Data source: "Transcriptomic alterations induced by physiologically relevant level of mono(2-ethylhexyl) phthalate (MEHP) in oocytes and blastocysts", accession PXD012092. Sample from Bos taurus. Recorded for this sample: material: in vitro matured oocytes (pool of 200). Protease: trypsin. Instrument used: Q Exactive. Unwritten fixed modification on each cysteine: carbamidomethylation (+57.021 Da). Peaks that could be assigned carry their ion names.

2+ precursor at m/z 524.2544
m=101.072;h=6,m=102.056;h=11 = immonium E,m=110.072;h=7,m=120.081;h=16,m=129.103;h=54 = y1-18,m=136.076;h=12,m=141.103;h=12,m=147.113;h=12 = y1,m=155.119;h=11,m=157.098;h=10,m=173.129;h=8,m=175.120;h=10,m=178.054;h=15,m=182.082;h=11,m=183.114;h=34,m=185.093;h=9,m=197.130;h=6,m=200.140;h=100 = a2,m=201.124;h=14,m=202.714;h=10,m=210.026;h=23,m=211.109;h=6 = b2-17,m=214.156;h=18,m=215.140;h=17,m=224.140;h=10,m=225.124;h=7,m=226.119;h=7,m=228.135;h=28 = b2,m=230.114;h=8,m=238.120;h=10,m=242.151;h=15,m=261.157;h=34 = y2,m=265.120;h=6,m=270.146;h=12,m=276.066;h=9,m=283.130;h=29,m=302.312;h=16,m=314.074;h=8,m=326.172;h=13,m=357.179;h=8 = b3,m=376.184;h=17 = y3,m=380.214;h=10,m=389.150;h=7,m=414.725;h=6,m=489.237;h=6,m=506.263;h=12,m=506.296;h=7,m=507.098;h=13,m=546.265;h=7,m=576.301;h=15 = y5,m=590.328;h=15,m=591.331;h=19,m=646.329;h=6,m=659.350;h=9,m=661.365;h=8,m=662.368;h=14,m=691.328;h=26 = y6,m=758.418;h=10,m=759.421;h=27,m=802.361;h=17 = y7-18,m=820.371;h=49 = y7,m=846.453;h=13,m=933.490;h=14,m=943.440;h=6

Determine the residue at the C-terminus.
That is lysine (K).

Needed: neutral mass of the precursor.
Neutral mass = 2 × (m/z − 1.00728) = 1046.494 Da.

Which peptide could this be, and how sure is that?
NLEDSIDNK
Match confidence: 0.99

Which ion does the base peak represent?
Peak m/z 200.140 -> a2: the first 2 residues (NL), charge 1+, minus CO.